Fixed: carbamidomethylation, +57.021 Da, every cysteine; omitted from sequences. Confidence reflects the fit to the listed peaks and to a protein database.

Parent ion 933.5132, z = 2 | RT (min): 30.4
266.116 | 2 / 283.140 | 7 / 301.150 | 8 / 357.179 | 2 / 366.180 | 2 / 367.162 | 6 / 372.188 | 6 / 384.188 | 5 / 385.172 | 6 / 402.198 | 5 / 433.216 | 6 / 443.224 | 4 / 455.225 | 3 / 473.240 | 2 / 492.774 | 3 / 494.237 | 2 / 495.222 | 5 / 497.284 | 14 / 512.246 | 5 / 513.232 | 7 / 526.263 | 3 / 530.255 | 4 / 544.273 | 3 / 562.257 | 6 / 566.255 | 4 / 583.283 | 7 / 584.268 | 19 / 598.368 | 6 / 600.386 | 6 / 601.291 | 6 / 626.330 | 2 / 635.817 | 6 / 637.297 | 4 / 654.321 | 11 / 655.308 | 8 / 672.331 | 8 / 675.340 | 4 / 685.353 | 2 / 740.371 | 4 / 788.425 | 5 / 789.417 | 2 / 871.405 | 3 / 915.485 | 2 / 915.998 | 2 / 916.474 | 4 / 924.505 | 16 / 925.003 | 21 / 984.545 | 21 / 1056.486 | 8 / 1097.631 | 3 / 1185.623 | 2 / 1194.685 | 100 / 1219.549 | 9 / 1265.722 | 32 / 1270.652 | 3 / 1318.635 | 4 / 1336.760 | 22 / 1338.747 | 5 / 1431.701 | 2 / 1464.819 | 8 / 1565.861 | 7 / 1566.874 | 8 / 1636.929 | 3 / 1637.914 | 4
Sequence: QTATQAAPLPVLLEGGGSR (highly likely, 90%)
Modified residues: none | Formula: C80H136N24O27 | Theoretical neutral mass: 1865.0007 Da | Bond coverage: 11 of 18 | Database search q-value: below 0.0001 | Species: Myxococcus xanthus | Neutral mass: 1865.012 Da
Assignments:
283.140  b3-H2O+
301.150  b3+
357.179  int LEGG
372.188  int ATQA
384.188  b4-H2O+
385.172  b4-NH3+
402.198  b4+
433.216  y5+
492.774  y10++
512.246  b5-H2O+
513.232  b5-NH3+
530.255  b5+
562.257  y6+
583.283  b6-H2O+
584.268  b6-NH3+
601.291  b6+
654.321  b7-H2O+
655.308  b7-NH3+
672.331  b7+
675.340  y7+
788.425  y8+
924.505  p-H2O++
925.003  p-NH3++
984.545  y10+
1097.631  y11+
1194.685  y12+
1265.722  y13+
1336.760  y14+
1464.819  y15+
1565.861  y16+
1566.874  y16+ 13C
Likely co-fragmented peptide: VIQTDNLEASQAVLVYGQMNEPPGAR (3+), giving y5+ 497.284, y7+ 740.371, y8+ 871.405, y10+ 1056.486, y11+ 1219.549, y13+ 1431.701

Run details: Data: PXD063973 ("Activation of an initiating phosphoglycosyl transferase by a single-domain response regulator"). This sample is of Myxococcus xanthus DK 1622 origin. Sample conditions: strain: DK1622 background; material: cells. Peptides were generated by digestion with trypsin. These are HCD spectra acquired on Orbitrap Exploris 480.